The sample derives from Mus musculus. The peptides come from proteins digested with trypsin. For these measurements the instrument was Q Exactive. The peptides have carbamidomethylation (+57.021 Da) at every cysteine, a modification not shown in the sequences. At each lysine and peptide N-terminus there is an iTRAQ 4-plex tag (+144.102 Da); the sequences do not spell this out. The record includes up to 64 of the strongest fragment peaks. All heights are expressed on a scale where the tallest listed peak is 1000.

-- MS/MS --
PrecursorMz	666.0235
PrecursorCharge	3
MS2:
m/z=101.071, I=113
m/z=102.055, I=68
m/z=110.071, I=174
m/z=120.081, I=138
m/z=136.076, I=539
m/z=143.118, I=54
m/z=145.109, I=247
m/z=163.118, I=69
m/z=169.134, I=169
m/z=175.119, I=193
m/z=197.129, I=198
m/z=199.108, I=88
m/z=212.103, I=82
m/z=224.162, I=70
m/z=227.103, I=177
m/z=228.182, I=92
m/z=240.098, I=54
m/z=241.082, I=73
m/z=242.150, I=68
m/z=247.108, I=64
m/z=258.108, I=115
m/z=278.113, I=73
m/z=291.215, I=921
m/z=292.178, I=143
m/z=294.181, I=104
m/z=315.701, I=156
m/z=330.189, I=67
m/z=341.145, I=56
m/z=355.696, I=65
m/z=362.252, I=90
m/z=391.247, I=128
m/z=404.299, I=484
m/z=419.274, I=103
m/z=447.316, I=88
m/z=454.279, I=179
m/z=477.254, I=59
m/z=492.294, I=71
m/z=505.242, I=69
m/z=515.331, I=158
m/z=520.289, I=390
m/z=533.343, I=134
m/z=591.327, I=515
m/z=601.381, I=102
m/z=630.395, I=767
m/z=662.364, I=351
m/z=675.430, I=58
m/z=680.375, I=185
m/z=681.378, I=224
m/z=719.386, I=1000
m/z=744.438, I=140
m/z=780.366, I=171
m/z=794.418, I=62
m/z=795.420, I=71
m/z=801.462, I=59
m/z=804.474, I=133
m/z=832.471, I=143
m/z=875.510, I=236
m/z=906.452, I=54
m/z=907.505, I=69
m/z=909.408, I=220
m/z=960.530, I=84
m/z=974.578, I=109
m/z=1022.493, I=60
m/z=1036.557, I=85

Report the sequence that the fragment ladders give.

Precursor at m/z 666.0235 and 3+, hence neutral mass 1995.049 Da.

y series (read from the C-terminus; start 19.018, water plus a proton):
y1 291.215: +272.197 = K(+144.10)
y2 404.299: +113.084 = L/I
y3 533.343: +129.044 = E
y4 630.395: +97.052 = P
y5 744.438: +114.043 = N
y6 907.505: +163.067 = Y
Between the last y ion and the whole peptide (MH+): 1088.55 = an unresolved gap

Series: b; read from: N-terminus; start: a proton (1.007):
b1 292.178: +291.171 = F with the terminal +144.10
b2 391.247: +99.069 = V
b3 520.289: +129.042 = E
b4 591.327: +71.038 = A
b5 662.364: +71.037 = A
b6 719.386: +57.022 = G
b7 832.471: +113.085 = L/I
b8 960.530: +128.059 = Q

Between the cleavages of b 960.530 and y 907.505, by the precursor mass: 129.03 = E

With a calculated mass of 1995.056 Da, FVEAAGLQEYNPEIK is the matched peptide. The mass differences alone cannot distinguish L from I.

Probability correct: 99%
Fragment matches:
y1: 291.215
y2: 404.299
y3: 533.343
y4: 630.395
y4 2+: 315.701
y5: 744.438
y6: 907.505
b1: 292.178
b2: 391.247
b3: 520.289
b4: 591.327
b5: 662.364
b6: 719.386
b7: 832.471
b8: 960.530
y3-H2O: 515.331
y13-H2O 2+: 794.418
a3: 492.294
a7: 804.474
internal-PE-CO: 199.108
internal-NP: 212.103
internal-PE: 227.103
internal-QE-H2O: 240.098
internal-LQ: 242.150
internal-QE: 258.108
internal-YN: 278.113
internal-NPE: 341.145
Imm-Q: 101.071
Imm-E: 102.055
Imm-F: 120.081
Imm-Y: 136.076
intact tag: 145.109